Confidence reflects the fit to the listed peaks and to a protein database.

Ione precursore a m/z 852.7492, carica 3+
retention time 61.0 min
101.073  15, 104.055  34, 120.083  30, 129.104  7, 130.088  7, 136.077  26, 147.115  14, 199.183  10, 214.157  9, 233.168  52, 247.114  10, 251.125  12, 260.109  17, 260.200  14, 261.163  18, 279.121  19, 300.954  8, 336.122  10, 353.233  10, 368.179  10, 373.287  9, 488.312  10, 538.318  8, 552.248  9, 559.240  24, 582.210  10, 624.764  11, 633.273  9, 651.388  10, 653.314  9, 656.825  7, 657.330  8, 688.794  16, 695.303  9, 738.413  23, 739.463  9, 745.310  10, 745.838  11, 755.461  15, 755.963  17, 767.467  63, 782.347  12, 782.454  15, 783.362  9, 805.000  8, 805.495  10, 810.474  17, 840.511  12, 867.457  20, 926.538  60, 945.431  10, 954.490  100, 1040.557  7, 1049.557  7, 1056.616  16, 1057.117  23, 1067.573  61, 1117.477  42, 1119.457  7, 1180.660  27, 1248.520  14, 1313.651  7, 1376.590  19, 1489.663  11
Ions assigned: [(101.073, "imm Q"), (104.055, "imm M"), (129.104, "y1-H2O+"), (130.088, "y1-NH3+"), (136.077, "imm Y"), (147.115, "y1+"), (260.109, "int(MQ)"), (260.200, "y2+"), (336.122, "int(YGD)"), (368.179, "b3+"), (373.287, "y3+"), (488.312, "y4+"), (559.240, "b10++"), (624.764, "b11++"), (651.388, "y5+"), (653.314, "b6+"), (688.794, "b12++"), (738.413, "y6+"), (867.457, "y7+"), (945.431, "b8+"), (954.490, "y8+"), (1049.557, "y9-H2O+"), (1067.573, "y9+"), (1117.477, "b10+"), (1180.660, "y10+"), (1248.520, "b11+"), (1376.590, "b12+"), (1489.663, "b13+")]
Suggested sequence: MVHN(+0.98)GIEYGDMQLISESYDILK (confidence 95%)
PTMs: deamidation on N4 | Molecular formula: C112H174N26O38S2 | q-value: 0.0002 | Precursor neutral mass: 2555.226 Da

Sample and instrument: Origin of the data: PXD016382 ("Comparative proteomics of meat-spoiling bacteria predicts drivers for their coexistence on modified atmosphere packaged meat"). Conditions of this sample: material: bacterial cells; medium: meat simulation medium; time: exponential growth phase. Proteolytic enzyme: trypsin. Measured on Q Exactive HF-X (HCD).